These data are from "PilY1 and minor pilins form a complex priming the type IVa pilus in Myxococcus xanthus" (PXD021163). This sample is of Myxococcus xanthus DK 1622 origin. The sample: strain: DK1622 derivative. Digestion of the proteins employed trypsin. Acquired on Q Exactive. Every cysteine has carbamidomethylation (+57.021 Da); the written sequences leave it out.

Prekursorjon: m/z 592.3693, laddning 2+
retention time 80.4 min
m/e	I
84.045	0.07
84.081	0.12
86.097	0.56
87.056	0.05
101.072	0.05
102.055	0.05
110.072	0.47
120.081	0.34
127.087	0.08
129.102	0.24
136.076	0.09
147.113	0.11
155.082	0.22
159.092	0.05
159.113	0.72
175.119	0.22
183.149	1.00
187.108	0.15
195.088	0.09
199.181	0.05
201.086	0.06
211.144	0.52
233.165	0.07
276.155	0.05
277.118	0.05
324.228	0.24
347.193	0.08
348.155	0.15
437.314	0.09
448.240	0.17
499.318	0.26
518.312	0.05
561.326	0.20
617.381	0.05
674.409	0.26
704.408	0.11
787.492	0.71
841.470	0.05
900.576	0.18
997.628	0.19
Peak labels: y1 (147.113), y2 (276.155), y3 (347.193), y4 (448.240), y5 (561.326), y6 (674.409), y7 (787.492), y8 (900.576), y9 (997.628), y9^2+ (499.318), b2 (187.108), y1-18 (129.102), a2 (159.113), internal-PI-28 (183.149), internal-AE (201.086), internal-PI (211.144), internal-PIL (324.228), internal-PILL (437.314), Imm-E-18 (84.045), Imm-K-17 (84.081), Imm-L/I (86.097), Imm-E (102.055)
What it could be:
1) SVPILLLTAEK [very high, 99%]
Mods: none | Elemental formula: C55H98N12O16 | Intensity explained: 73% | Organism: Myxococcus xanthus | Residues whose order the peaks leave open: S1-V2